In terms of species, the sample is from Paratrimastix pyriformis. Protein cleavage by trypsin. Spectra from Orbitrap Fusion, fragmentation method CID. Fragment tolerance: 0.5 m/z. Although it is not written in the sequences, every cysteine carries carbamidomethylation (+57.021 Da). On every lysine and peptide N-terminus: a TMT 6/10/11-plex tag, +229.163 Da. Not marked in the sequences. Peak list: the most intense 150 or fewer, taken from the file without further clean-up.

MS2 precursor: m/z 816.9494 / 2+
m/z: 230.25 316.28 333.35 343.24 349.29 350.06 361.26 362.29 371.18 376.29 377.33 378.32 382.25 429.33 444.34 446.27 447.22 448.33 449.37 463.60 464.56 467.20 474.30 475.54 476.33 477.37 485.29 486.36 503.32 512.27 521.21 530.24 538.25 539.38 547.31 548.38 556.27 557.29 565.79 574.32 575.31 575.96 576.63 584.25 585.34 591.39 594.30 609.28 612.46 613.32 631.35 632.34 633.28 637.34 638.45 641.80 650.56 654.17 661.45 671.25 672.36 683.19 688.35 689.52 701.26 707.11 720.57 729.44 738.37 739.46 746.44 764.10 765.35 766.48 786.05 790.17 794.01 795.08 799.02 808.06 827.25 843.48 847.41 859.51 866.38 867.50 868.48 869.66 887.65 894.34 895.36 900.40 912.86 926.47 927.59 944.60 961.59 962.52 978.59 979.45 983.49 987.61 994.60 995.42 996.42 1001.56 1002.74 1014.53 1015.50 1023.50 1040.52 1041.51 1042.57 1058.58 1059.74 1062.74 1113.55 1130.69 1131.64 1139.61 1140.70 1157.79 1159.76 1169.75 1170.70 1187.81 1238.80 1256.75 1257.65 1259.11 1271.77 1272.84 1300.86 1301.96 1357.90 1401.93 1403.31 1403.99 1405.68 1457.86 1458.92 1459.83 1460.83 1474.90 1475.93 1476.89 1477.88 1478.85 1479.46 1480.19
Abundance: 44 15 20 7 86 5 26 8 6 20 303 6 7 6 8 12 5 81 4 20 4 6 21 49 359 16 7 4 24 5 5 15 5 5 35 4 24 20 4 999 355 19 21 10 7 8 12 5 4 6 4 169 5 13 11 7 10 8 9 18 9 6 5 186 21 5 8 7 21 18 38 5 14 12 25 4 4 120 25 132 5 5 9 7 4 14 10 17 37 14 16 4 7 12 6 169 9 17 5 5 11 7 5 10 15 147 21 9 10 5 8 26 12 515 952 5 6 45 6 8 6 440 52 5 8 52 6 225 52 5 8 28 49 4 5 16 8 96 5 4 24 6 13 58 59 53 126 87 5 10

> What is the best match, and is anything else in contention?
FVVGGPTGDAGLTGR [99%]

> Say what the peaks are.
a1 349.29, b1 377.33, b1+i 378.32, a2 448.33, b2 476.33, b2+i 477.37, y5 503.32, a3 547.31, y6-H2O 556.27, y6 574.32, b4 632.34, b4+i 633.28, b5 or y7 689.52, y8 746.44, parent-H2O²⁺ 808.06, b7 887.65, y10 or b8 944.60, y11 1001.56, y11+i 1002.74, y12 1058.58, b9 1059.74, b10 1130.69, b10+i 1131.64, y13 1157.79, a11 1159.76, b11 1187.81, y14 1256.75, y14+i 1257.65, a12 1272.84, b12 1300.86, b12+i 1301.96, b14 1458.92, b14+i 1459.83